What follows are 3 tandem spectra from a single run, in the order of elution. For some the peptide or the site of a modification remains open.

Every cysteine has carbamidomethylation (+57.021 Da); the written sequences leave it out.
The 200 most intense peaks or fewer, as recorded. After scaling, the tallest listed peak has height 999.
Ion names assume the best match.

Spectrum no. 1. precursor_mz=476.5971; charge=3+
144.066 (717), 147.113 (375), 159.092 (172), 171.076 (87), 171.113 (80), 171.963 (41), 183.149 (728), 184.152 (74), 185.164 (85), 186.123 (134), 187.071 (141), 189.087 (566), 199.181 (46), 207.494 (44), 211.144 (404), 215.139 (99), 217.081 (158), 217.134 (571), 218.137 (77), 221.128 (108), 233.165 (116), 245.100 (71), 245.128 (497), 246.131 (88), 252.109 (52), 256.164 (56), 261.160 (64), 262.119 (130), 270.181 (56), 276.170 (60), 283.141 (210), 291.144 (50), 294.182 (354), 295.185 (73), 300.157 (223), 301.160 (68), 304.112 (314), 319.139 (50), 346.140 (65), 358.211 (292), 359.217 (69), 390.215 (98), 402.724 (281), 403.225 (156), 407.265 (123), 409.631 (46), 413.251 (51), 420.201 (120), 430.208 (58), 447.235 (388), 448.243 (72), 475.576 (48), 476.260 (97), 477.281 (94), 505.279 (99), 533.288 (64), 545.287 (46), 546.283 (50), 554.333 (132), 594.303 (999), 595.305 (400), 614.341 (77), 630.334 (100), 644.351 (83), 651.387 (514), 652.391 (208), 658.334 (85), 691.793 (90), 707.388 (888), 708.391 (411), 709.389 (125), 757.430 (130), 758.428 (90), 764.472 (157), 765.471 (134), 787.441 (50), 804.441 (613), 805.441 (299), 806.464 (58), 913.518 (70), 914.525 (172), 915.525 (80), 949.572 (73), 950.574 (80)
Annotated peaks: y1 147.113 | y2 294.182 | y3 407.265 | y4 554.333 | y5 651.387 | y6 764.472 | b2 217.081 | y2-H2O 276.170 | b3-H2O 346.140 | a2 189.087 | prec+++ 476.260 | y2 isotope 295.185 | y5 isotope 652.391 | y6 isotope 765.471
Shortlist: {"DTFNGKLPFLFK with an M+1 precursor": 0.99}
Mods: none
Intensity explained: 19%
Backbone bonds with an ion: 7 of 11

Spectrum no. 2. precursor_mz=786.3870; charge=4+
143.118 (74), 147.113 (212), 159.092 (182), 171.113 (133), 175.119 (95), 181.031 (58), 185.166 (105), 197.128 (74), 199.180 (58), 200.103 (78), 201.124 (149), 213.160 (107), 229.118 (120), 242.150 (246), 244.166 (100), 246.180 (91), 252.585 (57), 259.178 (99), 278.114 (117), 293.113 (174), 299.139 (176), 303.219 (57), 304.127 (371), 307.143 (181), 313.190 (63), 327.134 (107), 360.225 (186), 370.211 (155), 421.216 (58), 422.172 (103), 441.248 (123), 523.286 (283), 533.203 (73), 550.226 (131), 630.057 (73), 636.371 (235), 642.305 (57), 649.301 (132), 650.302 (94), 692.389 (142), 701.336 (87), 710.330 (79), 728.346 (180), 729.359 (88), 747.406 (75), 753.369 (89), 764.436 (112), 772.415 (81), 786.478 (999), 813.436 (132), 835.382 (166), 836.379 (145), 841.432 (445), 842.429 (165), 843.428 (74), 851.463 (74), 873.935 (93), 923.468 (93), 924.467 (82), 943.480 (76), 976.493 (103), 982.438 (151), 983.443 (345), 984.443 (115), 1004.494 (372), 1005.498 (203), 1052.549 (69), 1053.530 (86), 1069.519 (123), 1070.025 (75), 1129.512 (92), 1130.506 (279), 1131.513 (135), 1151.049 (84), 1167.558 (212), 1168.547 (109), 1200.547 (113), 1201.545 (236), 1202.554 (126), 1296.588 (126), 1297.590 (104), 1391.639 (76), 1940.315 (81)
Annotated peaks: y1 147.113 | y2 246.180 | y3 360.225 | y4 523.286 | y5 636.371 | y6 764.436 | y7 851.463 | y9 1052.549 | y12 1391.639 | y15++ 873.935 | y16++ 923.468 | y18++ 1069.519 | y19++ 1151.049 | b7 728.346 | b8 841.432 | b8++ 421.216 | b9 1004.494 | b10 1167.558 | b11 1296.588 | y6-NH3 747.406 | b7-H2O 710.330 | a8 813.436 | a9 976.493 | W immonium 159.092 | b8 isotope 842.429 | b8 2nd isotope 843.428 | b9 isotope 1005.498 | y18++ isotope 1070.025 | b11 isotope 1297.590
Shortlist: {"GRWPGSSLYYEVEILSHDSNSQLYNVK with an M+1 precursor": 0.99}
Mods: none
Intensity explained: 36%
Backbone bonds with an ion: 15 of 26

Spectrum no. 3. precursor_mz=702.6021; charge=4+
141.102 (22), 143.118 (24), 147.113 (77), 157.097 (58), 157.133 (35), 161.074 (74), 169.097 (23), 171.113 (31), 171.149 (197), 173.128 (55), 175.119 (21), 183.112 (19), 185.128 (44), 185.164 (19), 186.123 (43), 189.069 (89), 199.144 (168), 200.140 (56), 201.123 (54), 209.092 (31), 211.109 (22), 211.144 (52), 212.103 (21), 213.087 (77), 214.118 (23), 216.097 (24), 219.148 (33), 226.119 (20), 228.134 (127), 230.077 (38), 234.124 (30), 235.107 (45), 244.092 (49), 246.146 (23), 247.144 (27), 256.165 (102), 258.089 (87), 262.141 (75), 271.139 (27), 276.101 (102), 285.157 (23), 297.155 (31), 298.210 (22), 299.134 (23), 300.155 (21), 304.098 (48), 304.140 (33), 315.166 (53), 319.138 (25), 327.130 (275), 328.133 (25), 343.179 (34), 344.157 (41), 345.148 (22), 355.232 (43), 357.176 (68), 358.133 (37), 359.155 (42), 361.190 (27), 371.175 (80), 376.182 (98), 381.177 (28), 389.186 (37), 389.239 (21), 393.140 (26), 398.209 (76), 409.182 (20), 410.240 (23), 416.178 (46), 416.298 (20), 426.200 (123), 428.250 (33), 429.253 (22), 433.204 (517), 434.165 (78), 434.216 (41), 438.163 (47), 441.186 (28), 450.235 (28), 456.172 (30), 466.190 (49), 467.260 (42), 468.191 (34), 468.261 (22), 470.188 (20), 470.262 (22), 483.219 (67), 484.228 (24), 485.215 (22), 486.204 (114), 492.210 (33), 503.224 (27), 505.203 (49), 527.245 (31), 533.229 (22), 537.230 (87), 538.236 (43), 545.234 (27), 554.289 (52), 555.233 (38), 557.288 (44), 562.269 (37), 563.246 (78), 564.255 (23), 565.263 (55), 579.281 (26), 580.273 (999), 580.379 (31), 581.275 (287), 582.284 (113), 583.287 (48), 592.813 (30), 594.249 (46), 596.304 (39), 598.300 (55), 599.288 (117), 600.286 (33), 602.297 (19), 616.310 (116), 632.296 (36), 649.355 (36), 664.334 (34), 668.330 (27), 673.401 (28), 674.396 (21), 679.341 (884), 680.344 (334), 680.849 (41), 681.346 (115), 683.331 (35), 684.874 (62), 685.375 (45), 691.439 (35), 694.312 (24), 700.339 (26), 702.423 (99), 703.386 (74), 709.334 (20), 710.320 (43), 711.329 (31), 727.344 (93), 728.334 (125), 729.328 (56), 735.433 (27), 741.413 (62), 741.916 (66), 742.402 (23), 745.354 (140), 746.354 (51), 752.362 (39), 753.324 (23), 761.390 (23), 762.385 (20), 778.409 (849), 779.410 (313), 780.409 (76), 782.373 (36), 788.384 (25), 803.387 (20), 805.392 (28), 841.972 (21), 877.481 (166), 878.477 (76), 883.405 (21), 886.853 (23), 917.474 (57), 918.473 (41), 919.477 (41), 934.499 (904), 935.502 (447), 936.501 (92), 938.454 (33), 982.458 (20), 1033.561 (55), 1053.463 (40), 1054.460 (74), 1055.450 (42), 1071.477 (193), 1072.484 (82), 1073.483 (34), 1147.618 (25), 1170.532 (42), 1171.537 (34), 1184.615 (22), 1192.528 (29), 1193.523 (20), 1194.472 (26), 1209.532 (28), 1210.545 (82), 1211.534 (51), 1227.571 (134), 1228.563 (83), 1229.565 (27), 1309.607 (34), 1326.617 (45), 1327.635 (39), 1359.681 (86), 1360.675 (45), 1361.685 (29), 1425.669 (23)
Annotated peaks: y1 147.113 | y3 416.298 | y5 673.401 | y9 1184.615 | y9++ 592.813 | y10++ 649.355 | y11++ 684.874 | y12++ 741.413 | b2 244.092 | b3 358.133 | b4 505.203 | y3-NH3++ 200.140 | b10-H2O 1194.472 | a2 216.097 | y11++ isotope 685.375 | y12++ isotope 741.916
Shortlist: {"DQNFFESQESIIALCTHLQELRK with an M+1 precursor": 0.55}

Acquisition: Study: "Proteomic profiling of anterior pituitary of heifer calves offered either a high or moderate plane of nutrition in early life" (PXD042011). organism=Bos taurus. Sample details: material: anterior pituitary; time: 21 weeks of age. enzyme=trypsin. Spectra were recorded on Q Exactive HF using HCD fragmentation.